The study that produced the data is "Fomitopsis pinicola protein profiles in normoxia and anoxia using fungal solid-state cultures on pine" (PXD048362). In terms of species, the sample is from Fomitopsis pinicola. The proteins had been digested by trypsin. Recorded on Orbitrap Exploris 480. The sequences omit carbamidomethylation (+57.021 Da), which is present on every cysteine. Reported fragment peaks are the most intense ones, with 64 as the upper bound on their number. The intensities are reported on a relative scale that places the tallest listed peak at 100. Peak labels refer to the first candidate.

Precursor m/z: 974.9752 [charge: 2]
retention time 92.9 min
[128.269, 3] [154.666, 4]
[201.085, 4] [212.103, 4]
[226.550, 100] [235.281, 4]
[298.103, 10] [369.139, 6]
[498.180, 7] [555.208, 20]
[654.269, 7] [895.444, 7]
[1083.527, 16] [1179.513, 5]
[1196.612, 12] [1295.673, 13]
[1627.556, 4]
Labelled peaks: EA internal = 201.085, PN internal = 212.103, b(3) = 298.103, b(4) = 369.139, b(5) = 498.180, b(6) = 555.208, b(7) = 654.269, y(8) = 895.444, y(10) = 1083.527, y(11) = 1196.612, y(12) = 1295.673
ID: (pyro)-QGEAEGVVISTGPNTFFGR
How sure: 90%
Modified residues: cyclisation to pyroglutamate on the N-terminus
Molecular formula: C86H129N23O29
Calculated monoisotopic mass: 1947.9327 Da
Error: +1.6 ppm
Explained intensity: 46%
Backbone bonds with an ion: 8 of 18
Precursor neutral mass: 1947.936 Da